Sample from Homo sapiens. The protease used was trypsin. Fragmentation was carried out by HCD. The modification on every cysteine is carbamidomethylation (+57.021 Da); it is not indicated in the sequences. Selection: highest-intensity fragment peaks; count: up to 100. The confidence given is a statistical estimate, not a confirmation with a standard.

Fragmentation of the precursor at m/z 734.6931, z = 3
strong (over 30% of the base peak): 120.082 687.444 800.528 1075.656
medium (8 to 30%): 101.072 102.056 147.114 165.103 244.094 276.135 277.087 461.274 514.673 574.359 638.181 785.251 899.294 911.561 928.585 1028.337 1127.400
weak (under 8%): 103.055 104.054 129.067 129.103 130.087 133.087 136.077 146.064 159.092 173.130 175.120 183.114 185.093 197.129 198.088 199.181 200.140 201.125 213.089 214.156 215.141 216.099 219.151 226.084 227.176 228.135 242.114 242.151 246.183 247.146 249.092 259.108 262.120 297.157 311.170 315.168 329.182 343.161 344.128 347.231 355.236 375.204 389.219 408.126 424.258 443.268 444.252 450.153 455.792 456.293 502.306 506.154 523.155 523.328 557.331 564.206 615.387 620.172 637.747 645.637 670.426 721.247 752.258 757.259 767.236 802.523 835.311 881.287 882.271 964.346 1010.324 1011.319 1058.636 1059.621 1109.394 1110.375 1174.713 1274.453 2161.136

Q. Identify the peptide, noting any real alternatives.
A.
1. M[+15.9949]EMDDFNEVFQILLNTVK - 0.98

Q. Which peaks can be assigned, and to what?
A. {"101.072": "Q immonium", "102.056": "E immonium", "104.054": "M immonium", "120.082": "F immonium", "129.103": "y1-H2O+", "130.087": "y1-NH3+", "147.114": "y1+", "173.130": "int. TV-CO", "183.114": "int. TV-H2O", "198.088": "int. NT-H2O", "199.181": "int. IL-CO", "200.140": "int. LN-CO", "201.125": "int. TV", "213.089": "b2-CH4SO+", "214.156": "int. QI-CO", "216.099": "int. NT", "219.151": "int. VF-CO", "226.084": "int. NE-H2O", "227.176": "int. IL", "228.135": "int. LN", "242.151": "int. QI", "244.094": "int. NE", "246.183": "y2+", "247.146": "int. VF", "249.092": "a2+", "262.120": "int. FN", "276.135": "int. FQ", "277.087": "b2+", "297.157": "int. NTV-H2O", "311.170": "int. LNT-H2O", "315.168": "int. NTV", "329.182": "int. LNT", "343.161": "int. NEV", "344.128": "b3-CH4SO+", "347.231": "y3+", "355.236": "int. QIL", "375.204": "int. VFQ", "389.219": "int. FQI", "408.126": "b3+", "444.252": "y4-NH3+", "455.792": "y8-H2O++", "456.293": "y8-H2O++ iso1", "461.274": "y4+", "502.306": "int. FQIL", "523.155": "b4+", "557.331": "y5-NH3+", "574.359": "y5+", "620.172": "b5-H2O+", "638.181": "b5+", "687.444": "y6+", "757.259": "a6+", "767.236": "b6-H2O+", "785.251": "b6+", "800.528": "y7+", "881.287": "b7-H2O+", "882.271": "b7-NH3+", "899.294": "b7+", "911.561": "y8-NH3+", "928.585": "y8+", "1010.324": "b8-H2O+", "1011.319": "b8-NH3+", "1028.337": "b8+", "1058.636": "y9-NH3+", "1075.656": "y9+", "1109.394": "b9-H2O+", "1110.375": "b9-NH3+", "1127.400": "b9+"}